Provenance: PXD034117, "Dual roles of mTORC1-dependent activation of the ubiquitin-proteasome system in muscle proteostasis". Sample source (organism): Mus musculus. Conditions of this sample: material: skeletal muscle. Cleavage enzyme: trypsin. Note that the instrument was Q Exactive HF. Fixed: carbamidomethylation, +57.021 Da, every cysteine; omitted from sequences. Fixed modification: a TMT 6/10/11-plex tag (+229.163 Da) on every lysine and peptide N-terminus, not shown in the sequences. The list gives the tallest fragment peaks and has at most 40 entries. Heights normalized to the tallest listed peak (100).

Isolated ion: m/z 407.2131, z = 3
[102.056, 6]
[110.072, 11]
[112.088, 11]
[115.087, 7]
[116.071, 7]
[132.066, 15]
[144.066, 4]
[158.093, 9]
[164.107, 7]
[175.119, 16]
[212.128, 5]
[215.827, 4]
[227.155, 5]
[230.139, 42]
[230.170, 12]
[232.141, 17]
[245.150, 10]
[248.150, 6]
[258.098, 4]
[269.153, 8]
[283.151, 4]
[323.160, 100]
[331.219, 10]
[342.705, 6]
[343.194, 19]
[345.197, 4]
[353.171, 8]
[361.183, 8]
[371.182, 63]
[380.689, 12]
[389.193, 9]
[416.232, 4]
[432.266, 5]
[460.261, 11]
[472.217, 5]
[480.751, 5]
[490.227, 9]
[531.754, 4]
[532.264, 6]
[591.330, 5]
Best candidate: TENREEGR (very strong)
PTMs: only the fixed ones
Elemental formula: C45[13C]4H83N16[15N]O19
Theoretical neutral mass: 1218.6156 Da
Mass error: +1.6 ppm
Intensity explained: 26%
Backbone bonds with an ion: 6 of 7
Protein: Serine/threonine/tyrosine-interacting-like protein 2 (Styxl2, Q148W8)
Residues: 1084-1091
Protein's organism: Mus musculus
Stretches of unproven order: N3-R4
Ions assigned:
y2 232.141
y1 175.119
intact tag 230.170
y6++ 380.689
b2 460.261
immonium R-NH3 112.088
b1 331.219
y4 490.227
y1-NH3 158.093
y3 361.183
immonium E 102.056
a2 432.266
y4-H2O 472.217